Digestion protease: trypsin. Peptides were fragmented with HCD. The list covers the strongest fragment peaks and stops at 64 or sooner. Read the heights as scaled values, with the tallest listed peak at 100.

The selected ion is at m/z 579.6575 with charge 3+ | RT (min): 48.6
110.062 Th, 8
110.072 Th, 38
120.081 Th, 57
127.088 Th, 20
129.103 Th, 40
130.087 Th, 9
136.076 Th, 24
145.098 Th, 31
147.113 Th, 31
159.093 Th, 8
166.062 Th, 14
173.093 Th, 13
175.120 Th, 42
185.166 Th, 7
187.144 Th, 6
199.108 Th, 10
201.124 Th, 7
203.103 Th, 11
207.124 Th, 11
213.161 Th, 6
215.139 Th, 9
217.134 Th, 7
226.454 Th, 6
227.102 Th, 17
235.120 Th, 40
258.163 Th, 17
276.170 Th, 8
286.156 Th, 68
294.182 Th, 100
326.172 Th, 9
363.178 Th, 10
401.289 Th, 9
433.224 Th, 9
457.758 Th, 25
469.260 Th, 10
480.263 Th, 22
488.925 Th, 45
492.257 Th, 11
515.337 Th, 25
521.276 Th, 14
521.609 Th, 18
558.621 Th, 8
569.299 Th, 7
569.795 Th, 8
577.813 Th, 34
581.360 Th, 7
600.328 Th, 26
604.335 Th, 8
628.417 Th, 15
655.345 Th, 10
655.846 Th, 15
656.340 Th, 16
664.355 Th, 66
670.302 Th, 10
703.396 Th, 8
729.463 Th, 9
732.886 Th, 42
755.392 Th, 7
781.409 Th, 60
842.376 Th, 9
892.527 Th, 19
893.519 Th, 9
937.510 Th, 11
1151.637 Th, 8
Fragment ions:
110.072 immonium H
120.081 immonium F
129.103 y1-H2O
130.087 y1-NH3
147.113 y1
217.134 a2
469.260 y9(2+)
604.335 y6
703.396 y7
937.510 y9
1151.637 y11
Best candidate: FPEVIITPHVAGVTEK
Reliability: 0.90
Runners-up: none
Modifications: none
Elemental formula: C81H129N19O23
Precursor error: -0.1 ppm
Backbone bonds with an ion: 5 of 15
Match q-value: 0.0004
Order taken from the database: F1-I5, I6-T7, P8-H9, A11-E15